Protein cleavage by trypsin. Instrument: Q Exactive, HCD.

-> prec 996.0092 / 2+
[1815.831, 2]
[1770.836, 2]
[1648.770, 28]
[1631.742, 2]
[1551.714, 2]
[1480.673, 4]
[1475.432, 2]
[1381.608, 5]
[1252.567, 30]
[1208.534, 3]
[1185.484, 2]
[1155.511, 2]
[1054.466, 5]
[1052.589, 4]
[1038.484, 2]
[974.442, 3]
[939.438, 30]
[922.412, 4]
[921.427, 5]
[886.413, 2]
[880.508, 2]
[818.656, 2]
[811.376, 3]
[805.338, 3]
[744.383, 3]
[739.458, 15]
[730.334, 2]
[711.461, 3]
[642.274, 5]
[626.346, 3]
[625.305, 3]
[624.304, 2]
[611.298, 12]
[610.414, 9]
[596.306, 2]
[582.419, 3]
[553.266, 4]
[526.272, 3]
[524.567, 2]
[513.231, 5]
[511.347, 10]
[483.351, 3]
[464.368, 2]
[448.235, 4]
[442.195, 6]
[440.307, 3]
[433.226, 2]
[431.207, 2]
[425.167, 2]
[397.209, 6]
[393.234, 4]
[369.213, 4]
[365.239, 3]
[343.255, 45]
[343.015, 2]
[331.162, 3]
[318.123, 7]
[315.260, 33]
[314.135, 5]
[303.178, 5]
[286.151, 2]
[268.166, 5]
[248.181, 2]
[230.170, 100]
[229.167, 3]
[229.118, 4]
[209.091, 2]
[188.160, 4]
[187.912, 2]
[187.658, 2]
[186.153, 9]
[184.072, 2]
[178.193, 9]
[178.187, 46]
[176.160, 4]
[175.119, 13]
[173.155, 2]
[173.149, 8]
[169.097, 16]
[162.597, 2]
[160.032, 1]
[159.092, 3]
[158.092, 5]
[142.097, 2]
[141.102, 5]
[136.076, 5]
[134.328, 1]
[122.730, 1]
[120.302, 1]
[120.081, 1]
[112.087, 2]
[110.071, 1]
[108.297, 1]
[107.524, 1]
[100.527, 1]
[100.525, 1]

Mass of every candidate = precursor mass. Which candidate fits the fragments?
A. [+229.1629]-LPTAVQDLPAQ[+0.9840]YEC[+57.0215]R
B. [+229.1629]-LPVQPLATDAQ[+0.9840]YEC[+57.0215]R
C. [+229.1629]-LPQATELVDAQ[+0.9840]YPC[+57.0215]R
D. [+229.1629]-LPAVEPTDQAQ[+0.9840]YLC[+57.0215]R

Option D, [+229.1629]-LPAVEPTDQAQ[+0.9840]YLC[+57.0215]R. A count of matched b and y ions gives 6 for A, 5 for B, 5 for C and 18 for D.

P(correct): 98%
Peak labels:
175.119 → y_1
448.235 → y_3
611.298 → y_4
811.376 → y_6
939.438 → y_7
1054.466 → y_8
1155.511 → y_9
1252.567 → y_10
1381.608 → y_11
1480.673 → y_12
1551.714 → y_13
1648.770 → y_14
343.255 → b_1
440.307 → b_2
511.347 → b_3
610.414 → b_4
739.458 → b_5
1052.589 → b_8
158.092 → y_1-NH3
318.123 → y_2-NH3
431.207 → y_3-NH3
922.412 → y_7-NH3
1631.742 → y_14-NH3
315.260 → a_1
483.351 → a_3
582.419 → a_4
711.461 → a_5
141.102 → int. PA-CO
169.097 → int. PA
229.118 → int. VE
268.166 → int. PAV
314.135 → int. PTD
397.209 → int. PAVE
442.195 → int. PTDQ
513.231 → int. PTDQA
642.274 → int. PTDQAQ[+0.9840]
112.087 → R-NH3 immonium
136.076 → Y immonium
230.170 → intact tag